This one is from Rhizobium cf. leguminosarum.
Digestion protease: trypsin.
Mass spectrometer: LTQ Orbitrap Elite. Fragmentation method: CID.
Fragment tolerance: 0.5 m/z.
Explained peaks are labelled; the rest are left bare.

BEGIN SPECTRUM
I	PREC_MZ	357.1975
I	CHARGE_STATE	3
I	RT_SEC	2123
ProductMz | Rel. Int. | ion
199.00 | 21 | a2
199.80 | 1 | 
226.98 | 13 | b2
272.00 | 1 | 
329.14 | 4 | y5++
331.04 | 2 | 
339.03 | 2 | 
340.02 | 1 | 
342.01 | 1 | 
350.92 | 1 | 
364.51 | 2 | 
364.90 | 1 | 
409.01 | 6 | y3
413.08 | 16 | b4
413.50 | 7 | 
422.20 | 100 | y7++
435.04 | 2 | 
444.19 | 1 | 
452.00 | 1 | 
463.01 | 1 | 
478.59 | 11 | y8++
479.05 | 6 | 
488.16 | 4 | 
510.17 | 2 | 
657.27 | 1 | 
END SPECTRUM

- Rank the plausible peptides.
  1. LIDAFTPHR 0.99

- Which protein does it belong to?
  Pectin degradation protein KdgF (Modular protein) (CUJ84_pRLN2000367, A0A2K9ZF64, Rhizobium leguminosarum), residues 114 to 122; the same sequence is also encoded elsewhere (other genes: 8).

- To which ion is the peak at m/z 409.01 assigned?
  The ion at m/z 409.01 is y3, corresponding to the last 3 residues (PHR), charge 1+.

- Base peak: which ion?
  The m/z 422.20 peak is y7++, meaning the last 7 residues (DAFTPHR), charge 2+.